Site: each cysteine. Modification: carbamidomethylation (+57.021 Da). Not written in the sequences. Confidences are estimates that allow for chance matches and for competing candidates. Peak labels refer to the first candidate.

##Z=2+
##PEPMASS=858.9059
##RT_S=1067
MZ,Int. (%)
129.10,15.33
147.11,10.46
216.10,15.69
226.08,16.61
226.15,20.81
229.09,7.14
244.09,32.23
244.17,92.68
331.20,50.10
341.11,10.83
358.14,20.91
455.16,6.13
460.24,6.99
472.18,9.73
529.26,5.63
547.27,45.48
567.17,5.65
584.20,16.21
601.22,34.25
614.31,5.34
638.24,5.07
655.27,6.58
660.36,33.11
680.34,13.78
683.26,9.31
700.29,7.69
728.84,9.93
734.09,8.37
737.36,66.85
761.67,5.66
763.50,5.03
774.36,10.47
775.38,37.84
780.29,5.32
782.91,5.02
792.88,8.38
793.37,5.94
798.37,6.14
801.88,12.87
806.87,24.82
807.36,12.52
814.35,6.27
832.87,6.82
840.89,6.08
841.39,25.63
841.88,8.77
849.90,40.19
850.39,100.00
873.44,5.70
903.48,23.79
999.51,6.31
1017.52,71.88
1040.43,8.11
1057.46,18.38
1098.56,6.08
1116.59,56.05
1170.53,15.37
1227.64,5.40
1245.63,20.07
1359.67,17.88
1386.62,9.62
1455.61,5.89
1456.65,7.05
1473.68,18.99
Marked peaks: y(1) +K at 147.11, y(2) +P at 244.17, y(3) +S at 331.20, y(4) +E at 460.24, y(5) +S at 547.27, y(6) +I at 660.36, y(7) +D at 775.38, y(8) +K at 903.48, y(9) +N at 1017.52, y(10) +V at 1116.59, y(11) +E at 1245.63, y(12) +N at 1359.67, y(12)++ at 680.34, y(13)++ +N at 737.36, y(14)++ +E at 801.88, b(2) +NE at 244.09, b(3) +N at 358.14, b(4) +N at 472.18, b(5) +E at 601.22, b(6) +V at 700.29, b(9) +NKD at 1057.46, b(10) +I at 1170.53, b(12) +SE at 1386.62, y(1)-H2O at 129.10, y(2)-H2O at 226.15, y(5)-H2O at 529.26, y(9)-H2O at 999.51, y(11)-H2O++ at 614.31, y(13)-NH3++ at 728.84, y(14)-H2O++ at 792.88, y(14)-NH3++ at 793.37, b(2)-H2O at 226.08, b(3)-NH3 at 341.11, b(4)-NH3 at 455.16, b(5)-NH3 at 584.20, b(6)-NH3 at 683.26, b(9)-NH3 at 1040.43, a(2) at 216.10, p-H2O++ at 849.90, p-NH3++ at 850.39, NN internal at 229.09
Top candidate: NENNEVNKDISESPK (0.99)
PTMs: none
Molecular formula: C69H113N21O30
Calculated mass: 1715.7962 Da
Explained intensity: 83%
Cleavages seen: 14 of 14
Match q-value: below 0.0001
From protein: SLH domain-containing protein (KIW84_012805, A0A9D5BIE7)
Location: 413-427
Taxon: Pisum sativum
Precursor neutral mass: 1715.797 Da

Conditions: The biological source of the sample is Lathyrus oleraceus. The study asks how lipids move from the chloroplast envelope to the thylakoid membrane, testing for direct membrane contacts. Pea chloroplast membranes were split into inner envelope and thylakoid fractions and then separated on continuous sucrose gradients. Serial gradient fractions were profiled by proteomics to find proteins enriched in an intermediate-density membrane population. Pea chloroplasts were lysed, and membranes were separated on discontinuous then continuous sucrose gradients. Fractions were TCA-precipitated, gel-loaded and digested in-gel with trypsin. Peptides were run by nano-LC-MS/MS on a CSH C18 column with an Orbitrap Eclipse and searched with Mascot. Sample conditions: material: chloroplast membrane fraction; extract: sucrose gradient membrane fraction, in-gel tryptic digest. Enzyme: trypsin. These spectra were measured on Orbitrap Eclipse.